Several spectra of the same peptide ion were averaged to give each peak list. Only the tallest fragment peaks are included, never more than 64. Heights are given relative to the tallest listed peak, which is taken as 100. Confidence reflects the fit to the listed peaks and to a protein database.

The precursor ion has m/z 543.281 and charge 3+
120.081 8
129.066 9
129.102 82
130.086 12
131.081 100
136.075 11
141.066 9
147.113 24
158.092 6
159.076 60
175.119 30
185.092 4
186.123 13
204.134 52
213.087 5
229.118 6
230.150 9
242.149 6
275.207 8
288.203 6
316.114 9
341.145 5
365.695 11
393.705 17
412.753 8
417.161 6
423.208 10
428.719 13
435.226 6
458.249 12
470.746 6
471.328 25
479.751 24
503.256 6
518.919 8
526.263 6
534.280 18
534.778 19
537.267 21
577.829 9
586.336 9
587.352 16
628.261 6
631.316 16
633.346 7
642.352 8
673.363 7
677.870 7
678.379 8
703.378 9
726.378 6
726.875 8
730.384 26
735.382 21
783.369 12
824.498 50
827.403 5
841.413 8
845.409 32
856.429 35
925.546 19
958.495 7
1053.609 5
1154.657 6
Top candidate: SAN[+0.9840]AETQTPQQPVKK
Match confidence: 99%
Mods: deamidation on N3
Formula: C68H114N20O26
From protein: Multidrug export protein EmrA (emrA, P27303)
Annotation:
y1: 147.113
y2: 275.207
y4: 471.328
y7: 824.498
y7++: 412.753
y8: 925.546
y9: 1053.609
y10: 1154.657
y10++: 577.829
y11++: 642.352
y12++: 677.870
y13++: 735.382
b2: 159.076
y1-H2O: 129.102
y1-NH3: 130.086
y11-H2O++: 633.346
y13-H2O++: 726.378
y13-NH3++: 726.875
b2-H2O: 141.066
a2: 131.081
N[+0.9840]AE internal: 316.114
N[+0.9840]AET internal: 417.161
y12++ 13C: 678.379

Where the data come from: Sampled organism(s): Escherichia coli. How were the ions fragmented? By HCD.